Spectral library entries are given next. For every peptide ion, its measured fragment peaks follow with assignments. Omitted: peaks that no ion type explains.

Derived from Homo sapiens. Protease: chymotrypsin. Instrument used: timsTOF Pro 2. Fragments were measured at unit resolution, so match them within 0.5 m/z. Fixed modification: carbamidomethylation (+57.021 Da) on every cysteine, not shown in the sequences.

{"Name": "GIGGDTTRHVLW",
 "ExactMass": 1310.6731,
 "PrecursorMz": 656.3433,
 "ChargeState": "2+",
 "m_z": [318.21, 456.78, 497.78, 542.81, 554.32, 571.32, 647.36, 758.38, 811.47, 895.44, 896.45, 912.50, 913.51, 966.50, 994.50, 1141.56, 1142.55],
 "height": [12, 7, 82, 7, 100, 23, 6, 8, 8, 17, 9, 11, 7, 10, 29, 35, 10],
 "ann": ["y2", "y7^2", "b10^2", "y9^2", "y4", "y10^2", "p-H2O^2", "b8", "y6", "b9", "b9 isotope", "y7", "y7 isotope", "a10", "b10", "y10", "y10 isotope"]}
Confidence in the match: very high